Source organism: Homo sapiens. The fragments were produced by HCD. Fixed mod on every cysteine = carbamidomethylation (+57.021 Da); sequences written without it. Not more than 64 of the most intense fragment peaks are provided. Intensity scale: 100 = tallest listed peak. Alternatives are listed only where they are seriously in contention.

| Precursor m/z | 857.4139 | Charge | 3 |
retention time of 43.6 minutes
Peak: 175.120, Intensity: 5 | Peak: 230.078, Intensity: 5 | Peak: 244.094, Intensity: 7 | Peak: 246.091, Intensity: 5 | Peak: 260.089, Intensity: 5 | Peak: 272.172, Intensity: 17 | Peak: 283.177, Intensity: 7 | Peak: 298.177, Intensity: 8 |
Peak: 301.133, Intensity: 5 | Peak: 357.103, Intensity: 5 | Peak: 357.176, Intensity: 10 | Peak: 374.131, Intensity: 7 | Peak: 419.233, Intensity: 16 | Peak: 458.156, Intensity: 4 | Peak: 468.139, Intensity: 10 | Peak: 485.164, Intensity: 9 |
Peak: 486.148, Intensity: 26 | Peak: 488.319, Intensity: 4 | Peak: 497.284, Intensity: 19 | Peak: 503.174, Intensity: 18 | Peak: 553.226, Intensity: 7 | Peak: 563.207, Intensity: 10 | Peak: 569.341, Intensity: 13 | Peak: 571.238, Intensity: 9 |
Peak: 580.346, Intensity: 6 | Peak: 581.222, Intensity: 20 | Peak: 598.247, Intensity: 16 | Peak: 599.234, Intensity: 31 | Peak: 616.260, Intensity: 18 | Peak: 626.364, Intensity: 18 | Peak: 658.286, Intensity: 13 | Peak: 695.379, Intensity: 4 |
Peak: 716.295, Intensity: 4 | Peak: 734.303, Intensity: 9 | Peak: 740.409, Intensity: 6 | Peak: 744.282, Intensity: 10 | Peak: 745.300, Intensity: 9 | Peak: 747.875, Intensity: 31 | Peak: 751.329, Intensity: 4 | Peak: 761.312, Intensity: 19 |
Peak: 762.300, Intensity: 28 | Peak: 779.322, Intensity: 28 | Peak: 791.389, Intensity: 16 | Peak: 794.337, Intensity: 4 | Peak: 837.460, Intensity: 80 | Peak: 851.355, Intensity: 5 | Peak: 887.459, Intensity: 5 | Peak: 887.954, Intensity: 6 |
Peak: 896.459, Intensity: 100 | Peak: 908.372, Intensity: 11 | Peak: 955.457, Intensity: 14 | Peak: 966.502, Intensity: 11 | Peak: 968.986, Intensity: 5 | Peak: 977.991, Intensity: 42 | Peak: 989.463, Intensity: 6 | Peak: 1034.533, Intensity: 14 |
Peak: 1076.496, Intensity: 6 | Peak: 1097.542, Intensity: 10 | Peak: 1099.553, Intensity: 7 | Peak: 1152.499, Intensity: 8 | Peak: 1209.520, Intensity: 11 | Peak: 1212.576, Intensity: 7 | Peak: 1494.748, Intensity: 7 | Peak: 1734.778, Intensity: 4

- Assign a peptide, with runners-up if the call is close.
  SGDNELYPLSPGKDMEPNGPSLPR, probability 99%

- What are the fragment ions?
  y17++ 896.459
y8 837.460
y18++ 977.991
b6-NH3 599.234
y14++ 747.875
b7-NH3 762.300
b7 779.322
b5-NH3 486.148
b7-H2O 761.312
b5 503.174
y6 626.364
b6 616.260
y2 272.172
y8++ 419.233
b6-H2O 598.247
y15++ 791.389
y19++ 1034.533
y5 569.341
internal-PGKDME 658.286
y9 966.502
y10 1097.542
internal-NEL 357.176
b5-H2O 485.164
internal-PLS 298.177
b4 374.131
y11 1212.576
y14 1494.748
internal-PGK 283.177
internal-NE 244.094
y7 740.409
y17-NH3++ 887.954
internal-PLSPGK 580.346
b10 1076.496
b9 989.463
b4-NH3 357.103
y1 175.120
internal-DN 230.078
y17-H2O++ 887.459
b3 260.089
y18-H2O++ 968.986
a7 751.329

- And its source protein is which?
  Oxysterol-binding protein-related protein 5 (OSBPL5, Q9H0X9), residues 35 to 58.

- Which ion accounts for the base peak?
  You are looking at y17++ at m/z 896.459, which corresponds to the last 17 residues (PLSPGKDMEPNGPSLPR), charge 2+.

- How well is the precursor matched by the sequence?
  The theoretical value, m/z 857.4112, yields a relative error of +3.1 ppm.